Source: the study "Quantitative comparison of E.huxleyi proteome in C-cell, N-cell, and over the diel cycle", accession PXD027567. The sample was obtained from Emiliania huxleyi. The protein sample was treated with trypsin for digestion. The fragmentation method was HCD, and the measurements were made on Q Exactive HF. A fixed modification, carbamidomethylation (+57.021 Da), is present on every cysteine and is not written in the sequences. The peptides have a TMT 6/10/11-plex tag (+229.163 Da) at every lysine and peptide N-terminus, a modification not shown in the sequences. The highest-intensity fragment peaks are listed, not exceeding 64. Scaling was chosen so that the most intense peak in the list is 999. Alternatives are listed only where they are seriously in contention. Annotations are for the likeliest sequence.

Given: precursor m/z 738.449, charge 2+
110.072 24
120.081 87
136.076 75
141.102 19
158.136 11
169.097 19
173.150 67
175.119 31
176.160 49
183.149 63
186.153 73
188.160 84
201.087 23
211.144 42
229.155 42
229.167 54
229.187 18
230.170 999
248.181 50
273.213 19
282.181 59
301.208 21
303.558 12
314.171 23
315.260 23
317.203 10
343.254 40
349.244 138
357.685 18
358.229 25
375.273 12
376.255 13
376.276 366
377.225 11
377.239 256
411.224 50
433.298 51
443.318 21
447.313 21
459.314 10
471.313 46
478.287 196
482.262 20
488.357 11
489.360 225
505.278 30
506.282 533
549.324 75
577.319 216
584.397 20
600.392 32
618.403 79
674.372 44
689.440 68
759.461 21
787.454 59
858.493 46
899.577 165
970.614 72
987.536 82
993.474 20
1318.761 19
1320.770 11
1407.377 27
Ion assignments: 120.081 = F immonium, 141.102 = int(AP-CO), 169.097 = int(AP), 183.149 = int(PL-CO), 201.087 = int(EA), 211.144 = int(PL), 230.170 = intact tag, 282.181 = int(APL), 314.171 = int(LAE), 349.244 = a1+, 376.276 = y1+, 377.239 = b1+, 411.224 = int(EAPL), 478.287 = a2+, 489.360 = y2+, 506.282 = b2+, 549.324 = a3+, 577.319 = b3+, 600.392 = y3-H2O+, 618.403 = y3+, 674.372 = b4+, 689.440 = y4+, 759.461 = a5+, 787.454 = b5+, 858.493 = b6+, 899.577 = y6+, 970.614 = y7+, 987.536 = b7+
Possible peptides:
1) FEAPLAELK (99%)
Modifications: only the fixed ones; Formula: C64[13C]8H116N12[15N]2O18; Calculated mass: 1474.8801 Da; Bonds covered: 8 of 8; Order not shown by the fragments: none